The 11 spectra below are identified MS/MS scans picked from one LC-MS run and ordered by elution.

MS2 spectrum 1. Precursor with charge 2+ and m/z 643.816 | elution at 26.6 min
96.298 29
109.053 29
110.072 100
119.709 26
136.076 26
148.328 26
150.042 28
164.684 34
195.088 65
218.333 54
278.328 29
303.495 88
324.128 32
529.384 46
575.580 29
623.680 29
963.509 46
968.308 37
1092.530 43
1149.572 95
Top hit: HGEFISNAQQR, 90%
Theoretical neutral mass: 1285.6163 Da
Peak annotations:
963.509	y8
1092.530	y9
1149.572	y10
195.088	b2
324.128	b3
110.072	imm(H)

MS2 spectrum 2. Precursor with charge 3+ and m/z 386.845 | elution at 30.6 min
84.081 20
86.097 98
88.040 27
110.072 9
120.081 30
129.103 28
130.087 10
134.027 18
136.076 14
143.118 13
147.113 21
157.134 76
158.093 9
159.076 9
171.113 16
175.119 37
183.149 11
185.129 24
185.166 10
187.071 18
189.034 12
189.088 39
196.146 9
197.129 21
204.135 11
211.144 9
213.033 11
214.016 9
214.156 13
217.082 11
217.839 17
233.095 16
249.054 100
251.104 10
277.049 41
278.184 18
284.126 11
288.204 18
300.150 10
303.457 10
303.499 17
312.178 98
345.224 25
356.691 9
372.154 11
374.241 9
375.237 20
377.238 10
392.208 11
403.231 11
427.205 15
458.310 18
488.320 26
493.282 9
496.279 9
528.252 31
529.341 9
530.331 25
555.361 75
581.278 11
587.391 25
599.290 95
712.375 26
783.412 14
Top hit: DC[+58.0055]VAIATDHR, 90%
Peak annotations:
175.119	y1
312.178	y2
427.205	y3
528.252	y4
599.290	y5
300.150	y5(2+)
712.375	y6
356.691	y6(2+)
783.412	y7
392.208	y7(2+)
277.049	b2
158.093	y1-NH3
581.278	y5-H2O
88.040	a1
249.054	a2
143.118	int VA-CO
157.134	int AI-CO
171.113	int VA
185.129	int AI
189.088	int TD-CO
217.082	int TD
86.097	imm(L/I)
110.072	imm(H)

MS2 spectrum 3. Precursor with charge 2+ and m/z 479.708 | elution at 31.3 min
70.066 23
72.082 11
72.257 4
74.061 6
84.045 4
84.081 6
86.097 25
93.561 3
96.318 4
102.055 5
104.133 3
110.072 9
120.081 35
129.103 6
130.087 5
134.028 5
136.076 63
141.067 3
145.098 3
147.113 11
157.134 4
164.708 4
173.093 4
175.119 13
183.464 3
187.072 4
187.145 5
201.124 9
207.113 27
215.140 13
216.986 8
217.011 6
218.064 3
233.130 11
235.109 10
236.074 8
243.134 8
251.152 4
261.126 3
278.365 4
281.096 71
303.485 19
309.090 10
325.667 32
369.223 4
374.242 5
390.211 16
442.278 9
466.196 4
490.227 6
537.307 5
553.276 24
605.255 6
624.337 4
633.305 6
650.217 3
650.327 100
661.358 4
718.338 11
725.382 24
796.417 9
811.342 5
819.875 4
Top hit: FC[+58.0055]PYSQR, 90%
Peak annotations:
175.119	y1
390.211	y3
553.276	y4
650.327	y5
325.667	y5(2+)
811.342	y6
309.090	b2
633.305	y5-NH3
281.096	a2
233.130	int PY-CO
261.126	int PY
70.066	imm(P)
84.045	imm(Q-NH3)
120.081	imm(F)
136.076	imm(Y)
Likely interfering peptide: YATSYNLK (2+, m/z 480.25): y1 147.113, b2 235.109, y3 374.242, y4 537.307, y5 624.337, y6 725.382, y7 796.417

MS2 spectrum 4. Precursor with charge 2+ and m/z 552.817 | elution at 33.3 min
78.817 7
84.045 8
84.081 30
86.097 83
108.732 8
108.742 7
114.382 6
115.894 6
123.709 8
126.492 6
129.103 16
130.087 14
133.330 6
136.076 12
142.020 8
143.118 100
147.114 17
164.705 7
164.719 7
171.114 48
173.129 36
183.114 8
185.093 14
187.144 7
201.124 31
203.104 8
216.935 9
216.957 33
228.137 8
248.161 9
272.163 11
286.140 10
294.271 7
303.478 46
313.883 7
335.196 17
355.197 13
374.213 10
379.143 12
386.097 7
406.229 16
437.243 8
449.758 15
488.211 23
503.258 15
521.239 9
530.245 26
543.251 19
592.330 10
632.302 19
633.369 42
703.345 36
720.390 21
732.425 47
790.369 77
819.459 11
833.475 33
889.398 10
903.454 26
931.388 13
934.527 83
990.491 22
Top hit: AVTTVNLASTK, 99%
Theoretical neutral mass: 1103.6186 Da
Peak annotations:
147.114	y1
248.161	y2
335.196	y3
406.229	y4
633.369	y6
732.425	y7
833.475	y8
934.527	y9
171.114	b2
272.163	b3
129.103	y1-H2O
130.087	y1-NH3
355.197	b4-H2O
143.118	a2
173.129	int VT-CO
183.114	int VT-H2O
185.093	int TT-H2O
201.124	int VT
203.104	int TT
228.137	int NL
84.081	imm(K-NH3)
86.097	imm(L/I)

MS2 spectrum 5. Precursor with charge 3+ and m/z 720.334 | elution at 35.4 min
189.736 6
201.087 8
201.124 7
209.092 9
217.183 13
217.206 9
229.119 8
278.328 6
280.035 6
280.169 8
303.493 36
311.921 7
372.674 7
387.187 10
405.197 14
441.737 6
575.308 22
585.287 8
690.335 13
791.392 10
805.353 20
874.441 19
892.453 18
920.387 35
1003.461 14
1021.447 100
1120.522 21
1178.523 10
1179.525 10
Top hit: EPVEKPETEVTDDDGIEEK, 90%
Theoretical neutral mass: 2157.9801 Da
Peak annotations:
405.197	y3
575.308	y5
690.335	y6
805.353	y7
920.387	y8
1021.447	y9
1120.522	y10
387.187	y3-H2O
209.092	b2-H2O
791.392	b7-H2O
892.453	b8-H2O
201.124	int VT
229.119	int VE

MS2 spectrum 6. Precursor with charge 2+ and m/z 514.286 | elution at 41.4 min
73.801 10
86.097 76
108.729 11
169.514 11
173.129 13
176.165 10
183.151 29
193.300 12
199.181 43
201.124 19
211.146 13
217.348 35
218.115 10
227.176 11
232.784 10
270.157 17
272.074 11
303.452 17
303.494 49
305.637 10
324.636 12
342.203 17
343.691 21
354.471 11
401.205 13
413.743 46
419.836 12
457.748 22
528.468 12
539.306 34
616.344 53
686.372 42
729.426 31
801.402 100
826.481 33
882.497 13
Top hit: LLDFHNIR, 90%
Theoretical neutral mass: 1026.5611 Da
Peak annotations:
539.306	y4
270.157	y4(2+)
686.372	y5
343.691	y5(2+)
801.402	y6
401.205	y6(2+)
457.748	y7(2+)
227.176	b2
342.203	b3
199.181	a2
86.097	imm(L/I)

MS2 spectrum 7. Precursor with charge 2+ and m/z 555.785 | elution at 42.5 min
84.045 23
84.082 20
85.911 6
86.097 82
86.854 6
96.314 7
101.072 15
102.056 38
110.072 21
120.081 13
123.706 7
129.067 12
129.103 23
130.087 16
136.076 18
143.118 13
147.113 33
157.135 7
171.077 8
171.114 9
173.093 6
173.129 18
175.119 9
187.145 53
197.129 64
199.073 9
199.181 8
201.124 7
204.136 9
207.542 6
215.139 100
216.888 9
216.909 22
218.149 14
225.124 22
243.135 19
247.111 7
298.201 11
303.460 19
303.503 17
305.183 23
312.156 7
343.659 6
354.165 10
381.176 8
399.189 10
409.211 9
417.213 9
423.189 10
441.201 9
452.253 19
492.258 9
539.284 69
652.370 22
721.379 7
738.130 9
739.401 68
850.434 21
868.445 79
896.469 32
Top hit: EIESLSFSAK, 90%
Theoretical neutral mass: 1109.5605 Da
Peak annotations:
147.113	y1
218.149	y2
305.183	y3
452.253	y4
539.284	y5
652.370	y6
739.401	y7
868.445	y8
243.135	b2
129.103	y1-H2O
130.087	y1-NH3
201.124	y2-NH3
850.434	y8-H2O
225.124	b2-H2O
354.165	b3-H2O
441.201	b4-H2O
102.056	a1
215.139	a2
84.045	imm(E-H2O)
84.082	imm(K-NH3)
86.097	imm(L/I)
120.081	imm(F)

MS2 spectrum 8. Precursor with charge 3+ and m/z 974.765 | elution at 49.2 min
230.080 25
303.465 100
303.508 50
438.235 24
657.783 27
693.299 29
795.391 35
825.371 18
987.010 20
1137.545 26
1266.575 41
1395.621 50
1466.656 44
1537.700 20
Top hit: KEDPQDEASAEGGAAAEEDNLDLESFGK, 90%
Theoretical neutral mass: 2921.2686 Da
Peak annotations:
438.235	y4
795.391	y7
1137.545	y10
1266.575	y11
1395.621	y12
1466.656	y13
1537.700	y14
657.783	b13(2+)
693.299	b14(2+)
230.080	int DN

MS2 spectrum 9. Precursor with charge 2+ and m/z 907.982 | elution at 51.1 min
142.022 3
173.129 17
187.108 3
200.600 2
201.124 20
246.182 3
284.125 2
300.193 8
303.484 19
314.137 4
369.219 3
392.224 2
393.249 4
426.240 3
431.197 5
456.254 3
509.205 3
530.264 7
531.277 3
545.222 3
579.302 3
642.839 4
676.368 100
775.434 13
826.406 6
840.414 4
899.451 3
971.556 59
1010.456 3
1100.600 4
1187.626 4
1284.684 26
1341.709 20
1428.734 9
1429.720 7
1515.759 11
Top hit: SIVSSGPSEPVVPGEFVK, 99%
Theoretical neutral mass: 1813.9462 Da
Peak annotations:
246.182	y2
393.249	y3
676.368	y6
775.434	y7
971.556	y9
1100.600	y10
1187.626	y11
1284.684	y12
642.839	y12(2+)
1341.709	y13
1428.734	y14
1515.759	y15
201.124	b2
300.193	b3
531.277	b6
173.129	a2
187.108	int VS
284.125	int PGE
314.137	int PSE
530.264	int PGEFV

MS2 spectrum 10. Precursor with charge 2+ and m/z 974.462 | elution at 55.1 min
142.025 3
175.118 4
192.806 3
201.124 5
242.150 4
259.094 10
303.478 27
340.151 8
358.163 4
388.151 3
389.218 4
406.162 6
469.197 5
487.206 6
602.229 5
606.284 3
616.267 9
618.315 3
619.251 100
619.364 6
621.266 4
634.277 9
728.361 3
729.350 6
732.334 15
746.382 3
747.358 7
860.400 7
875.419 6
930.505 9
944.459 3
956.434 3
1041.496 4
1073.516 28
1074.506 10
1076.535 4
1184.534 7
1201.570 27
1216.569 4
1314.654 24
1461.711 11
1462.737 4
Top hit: EVEEFLQVNQIPGC[+58.0055]ER, 90%
Peak annotations:
175.118	y1
619.251	y5
732.334	y6
860.400	y7
1073.516	y9
1201.570	y10
1314.654	y11
1461.711	y12
358.163	b3
487.206	b4
634.277	b5
747.358	b6
875.419	b7
1216.569	b10
602.229	y5-NH3
956.434	y8-H2O
1184.534	y10-NH3
340.151	b3-H2O
469.197	b4-H2O
616.267	b5-H2O
729.350	b6-H2O
201.124	a2
606.284	a5
242.150	int LQ
259.094	int EE
388.151	int EEF-H2O
389.218	int FLQ
406.162	int EEF

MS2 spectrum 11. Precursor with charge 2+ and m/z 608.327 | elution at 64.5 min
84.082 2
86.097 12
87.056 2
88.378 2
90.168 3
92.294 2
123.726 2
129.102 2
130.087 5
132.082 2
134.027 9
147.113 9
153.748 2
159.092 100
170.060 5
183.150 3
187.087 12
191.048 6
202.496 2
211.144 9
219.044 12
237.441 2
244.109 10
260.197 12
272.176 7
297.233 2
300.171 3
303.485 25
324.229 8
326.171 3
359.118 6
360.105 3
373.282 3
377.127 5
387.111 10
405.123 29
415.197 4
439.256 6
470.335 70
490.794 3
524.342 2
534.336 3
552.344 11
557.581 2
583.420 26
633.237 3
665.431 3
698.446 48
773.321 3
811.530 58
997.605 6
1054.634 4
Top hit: C[+58.0055]GWLDIPLLK, 90%
Peak annotations:
147.113	y1
260.197	y2
373.282	y3
470.335	y4
583.420	y5
698.446	y6
811.530	y7
997.605	y8
1054.634	y9
219.044	b2
405.123	b3
633.237	b5
129.102	y1-H2O
130.087	y1-NH3
490.794	y8-NH3(2+)
387.111	b3-H2O
134.027	a1
191.048	a2
377.127	a3
183.150	int IP-CO
211.144	int IP
244.109	int GW
272.176	int WL-CO
300.171	int WL
324.229	int IPL
326.171	int DIP
415.197	int WLD
439.256	int LDIP
84.082	imm(K-NH3)
86.097	imm(L/I)
159.092	imm(W)

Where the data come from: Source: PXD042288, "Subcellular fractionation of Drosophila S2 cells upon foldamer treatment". The biological material was derived from Drosophila melanogaster. Sample details: material: cultured cells; medium: Schneider's Drosophila medium; time: 48 h. Proteins were digested with trypsin. Instrument: Q Exactive HF (fragmentation by HCD).